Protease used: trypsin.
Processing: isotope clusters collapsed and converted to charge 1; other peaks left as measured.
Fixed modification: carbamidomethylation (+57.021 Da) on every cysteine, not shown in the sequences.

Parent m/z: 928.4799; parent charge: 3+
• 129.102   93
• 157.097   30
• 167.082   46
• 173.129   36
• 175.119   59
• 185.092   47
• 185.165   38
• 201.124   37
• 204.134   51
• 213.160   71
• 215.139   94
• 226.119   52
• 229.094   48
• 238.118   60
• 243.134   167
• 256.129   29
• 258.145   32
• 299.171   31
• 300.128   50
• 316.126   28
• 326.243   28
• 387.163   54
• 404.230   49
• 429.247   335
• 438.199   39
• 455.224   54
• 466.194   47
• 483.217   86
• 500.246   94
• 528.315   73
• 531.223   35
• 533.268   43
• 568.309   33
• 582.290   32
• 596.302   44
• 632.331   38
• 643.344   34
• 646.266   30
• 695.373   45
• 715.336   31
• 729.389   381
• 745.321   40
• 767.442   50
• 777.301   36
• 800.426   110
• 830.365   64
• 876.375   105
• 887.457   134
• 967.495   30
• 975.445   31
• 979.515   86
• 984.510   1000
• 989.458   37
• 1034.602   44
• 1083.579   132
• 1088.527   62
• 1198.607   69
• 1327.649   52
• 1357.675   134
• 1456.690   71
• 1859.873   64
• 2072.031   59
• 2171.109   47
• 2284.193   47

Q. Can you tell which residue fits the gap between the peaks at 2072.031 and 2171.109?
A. The match is valine (V): gap 99.078, residue mass 99.068.

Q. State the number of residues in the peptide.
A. Residue count: 26.

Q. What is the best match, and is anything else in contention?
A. LSNNALVLVMGSKEEDVPSAPVEQTR [very strong]

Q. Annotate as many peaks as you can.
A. y9 984.510 | y6 729.389 | y8 887.457 | y10 1083.579 | y7 800.426 | b5 500.246 | b5-NH3 483.217 | internal-LV 213.160 | y13 1456.690 | y11 1198.607 | y17 1859.873 | internal-PSA-H2O 238.118 | y19 2072.031 | y1 175.119 | internal-SNNA 387.163 | y12 1327.649 | internal-NNA 300.128 | internal-NN 229.094 | internal-PS 185.092 | y21 2284.193 | y20 2171.109 | internal-PS-H2O 167.082 | b7-NH3 695.373 | b6-NH3 596.302 | y4 533.268 | internal-LV-CO 185.165 | y5 632.331 | b2 201.124 | a2 173.129 | internal-KE 258.145 | internal-NAL 299.171 | internal-PS-CO 157.097 | internal-PSA 256.129 | internal-SNN 316.126 | internal-LVL 326.243

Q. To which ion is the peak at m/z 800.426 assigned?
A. m/z 800.426 = y7; the last 7 residues (APVEQTR), charge 1+.

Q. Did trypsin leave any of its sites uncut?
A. 1 skipped, after K13.

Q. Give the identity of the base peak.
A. It is y9 at m/z 984.510: the last 9 residues (PSAPVEQTR), charge 1+.

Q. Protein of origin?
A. Ubiquitin carboxyl-terminal hydrolase (LOC118265897, A0A2H1WNJ8, Spodoptera frugiperda), residues 63 to 88.